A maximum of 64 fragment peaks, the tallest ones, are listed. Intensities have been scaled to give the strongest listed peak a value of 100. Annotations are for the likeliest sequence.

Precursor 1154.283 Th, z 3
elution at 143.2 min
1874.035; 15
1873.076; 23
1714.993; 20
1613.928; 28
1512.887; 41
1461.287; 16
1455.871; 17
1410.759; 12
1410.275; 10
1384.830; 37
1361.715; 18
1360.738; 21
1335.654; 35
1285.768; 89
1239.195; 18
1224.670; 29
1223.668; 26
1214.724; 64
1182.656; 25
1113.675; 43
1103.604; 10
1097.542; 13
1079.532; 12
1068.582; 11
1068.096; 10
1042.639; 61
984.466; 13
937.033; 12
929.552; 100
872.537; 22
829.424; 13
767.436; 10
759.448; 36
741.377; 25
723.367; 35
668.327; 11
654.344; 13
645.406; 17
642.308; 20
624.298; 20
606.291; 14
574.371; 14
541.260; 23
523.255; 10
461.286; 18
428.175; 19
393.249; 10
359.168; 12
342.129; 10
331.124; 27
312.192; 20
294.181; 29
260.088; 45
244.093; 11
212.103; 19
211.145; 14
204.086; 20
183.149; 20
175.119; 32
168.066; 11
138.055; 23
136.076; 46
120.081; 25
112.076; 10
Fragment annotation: 175.119 -> y1, 461.286 -> y3, 574.371 -> y4, 645.406 -> y5, 759.448 -> y6, 872.537 -> y7, 929.552 -> y8, 1042.639 -> y9, 1113.675 -> y10, 1214.724 -> y11, 1285.768 -> y12, 1384.830 -> y13, 1455.871 -> y14, 1512.887 -> y15, 1613.928 -> y16, 1714.993 -> y17, 1873.076 -> y19, 937.033 -> y19^2+, 1068.096 -> y21^2+, 1103.604 -> y22^2+, 1182.656 -> y24^2+, 1239.195 -> y25^2+, 1360.738 -> y27^2+, 1410.275 -> y28^2+, 260.088 -> b3, 331.124 -> b4, 428.175 -> b5, 541.260 -> b6, 642.308 -> b7, 741.377 -> b8, 984.466 -> b10, 1097.542 -> b11, 523.255 -> b6-H2O, 624.298 -> b7-H2O, 723.367 -> b8-H2O, 1079.532 -> b11-H2O, 183.149 -> int PL-CO, 211.145 -> int PL, 244.093 -> int NE, 294.181 -> int PLT-H2O, 312.192 -> int PLT, 654.344 -> int PLTVNE, 136.076 -> imm. Y
Peptide matches: {"SGDAPLTVNELGTAYVSATTGAVATALGLNALTK(+57.02)R": 0.75}

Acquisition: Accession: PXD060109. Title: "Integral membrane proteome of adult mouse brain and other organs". Organism of origin: Mus musculus. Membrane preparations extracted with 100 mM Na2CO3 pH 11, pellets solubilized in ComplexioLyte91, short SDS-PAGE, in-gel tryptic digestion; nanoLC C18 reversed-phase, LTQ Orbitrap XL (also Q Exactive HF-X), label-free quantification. Sample details: genotype: wild type; material: kidney; extract: integral membrane fraction (carbonate-extracted); time: adult. Peptides were produced with trypsin as the protease.